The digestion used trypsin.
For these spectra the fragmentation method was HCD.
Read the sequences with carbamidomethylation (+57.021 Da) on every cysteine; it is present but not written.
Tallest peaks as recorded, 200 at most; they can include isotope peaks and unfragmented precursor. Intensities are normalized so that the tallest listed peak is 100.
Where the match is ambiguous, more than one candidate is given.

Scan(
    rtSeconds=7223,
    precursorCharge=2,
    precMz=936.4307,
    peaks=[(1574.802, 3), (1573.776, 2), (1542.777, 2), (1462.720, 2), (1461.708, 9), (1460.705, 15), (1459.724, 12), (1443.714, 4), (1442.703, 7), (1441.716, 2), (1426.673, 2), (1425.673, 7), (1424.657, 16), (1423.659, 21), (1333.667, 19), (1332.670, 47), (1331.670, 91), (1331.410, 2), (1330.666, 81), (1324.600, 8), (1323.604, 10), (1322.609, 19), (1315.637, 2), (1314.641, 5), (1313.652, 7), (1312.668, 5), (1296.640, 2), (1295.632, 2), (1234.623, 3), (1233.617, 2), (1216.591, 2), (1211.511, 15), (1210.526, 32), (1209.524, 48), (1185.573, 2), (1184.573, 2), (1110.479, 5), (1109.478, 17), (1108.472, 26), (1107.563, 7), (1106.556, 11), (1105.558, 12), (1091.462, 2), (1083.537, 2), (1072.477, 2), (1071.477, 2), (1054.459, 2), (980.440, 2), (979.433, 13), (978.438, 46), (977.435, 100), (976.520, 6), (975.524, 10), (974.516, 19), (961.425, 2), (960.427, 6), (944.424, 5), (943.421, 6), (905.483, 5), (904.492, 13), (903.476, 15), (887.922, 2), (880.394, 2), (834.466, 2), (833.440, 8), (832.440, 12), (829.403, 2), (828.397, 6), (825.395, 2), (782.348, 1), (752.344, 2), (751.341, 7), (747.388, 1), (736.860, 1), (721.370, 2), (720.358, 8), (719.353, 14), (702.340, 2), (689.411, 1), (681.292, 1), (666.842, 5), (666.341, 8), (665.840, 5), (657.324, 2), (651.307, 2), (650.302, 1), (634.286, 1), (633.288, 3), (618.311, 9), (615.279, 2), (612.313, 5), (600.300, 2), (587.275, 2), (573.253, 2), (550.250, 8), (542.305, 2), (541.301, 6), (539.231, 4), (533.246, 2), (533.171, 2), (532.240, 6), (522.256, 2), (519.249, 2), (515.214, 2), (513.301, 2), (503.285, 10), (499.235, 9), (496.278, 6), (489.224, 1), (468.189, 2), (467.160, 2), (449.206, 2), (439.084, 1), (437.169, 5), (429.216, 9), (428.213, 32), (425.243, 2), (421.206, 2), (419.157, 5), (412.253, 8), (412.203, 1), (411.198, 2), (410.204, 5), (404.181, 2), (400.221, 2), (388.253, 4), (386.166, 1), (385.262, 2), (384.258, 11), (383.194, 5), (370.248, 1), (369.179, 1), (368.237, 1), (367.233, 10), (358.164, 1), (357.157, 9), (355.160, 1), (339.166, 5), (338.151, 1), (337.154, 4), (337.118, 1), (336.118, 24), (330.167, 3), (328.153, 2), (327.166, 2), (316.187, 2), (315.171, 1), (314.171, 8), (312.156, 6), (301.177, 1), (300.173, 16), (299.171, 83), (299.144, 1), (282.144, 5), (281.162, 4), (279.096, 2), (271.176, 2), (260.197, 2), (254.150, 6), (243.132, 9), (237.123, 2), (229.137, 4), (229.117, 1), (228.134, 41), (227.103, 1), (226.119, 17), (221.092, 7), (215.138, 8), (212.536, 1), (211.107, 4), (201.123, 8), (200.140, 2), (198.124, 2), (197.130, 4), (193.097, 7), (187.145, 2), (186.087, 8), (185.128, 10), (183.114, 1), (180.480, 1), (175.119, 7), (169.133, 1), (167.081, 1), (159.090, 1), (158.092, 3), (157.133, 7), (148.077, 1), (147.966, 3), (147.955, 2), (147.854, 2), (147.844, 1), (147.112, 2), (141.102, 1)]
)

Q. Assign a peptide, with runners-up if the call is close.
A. GYDITLTMPETMSQER, probability 0.99

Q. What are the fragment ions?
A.
158.092: y1-NH3
175.119: y1
193.097: a2
221.092: b2
312.156: DIT-H2O internal
316.187: TLT internal
328.153: PET internal
330.167: DIT internal
336.118: b3
421.206: a4
449.206: b4
489.224: y8^2
519.249: y4
522.256: a5
532.240: b5-H2O
533.246: b5-H2O 13C
550.250: b5
751.341: y6
752.344: y6 13C
977.435: y8
978.438: y8 13C
979.433: y8 13C2
980.440: y8 13C3
1108.472: y9
1109.478: y9 13C
1110.479: y9 13C2
1209.524: y10
1210.526: y10 13C
1322.609: y11
1323.604: y11 13C
1324.600: y11 13C2
1423.659: y12
1424.657: y12 13C
Another precursor seems to contribute: INALEPQMAALTDDQLK (2+, m/z 935.98): y1 147.112, b2 228.134, y2 260.197, b3 299.171, y3 388.253, b4 412.253, y4 503.285, b5 541.301, y5 618.311, y6 719.353, y7 832.440, y8 903.476, y9 974.516, y10 1105.558, y11 1233.617, y12 1330.666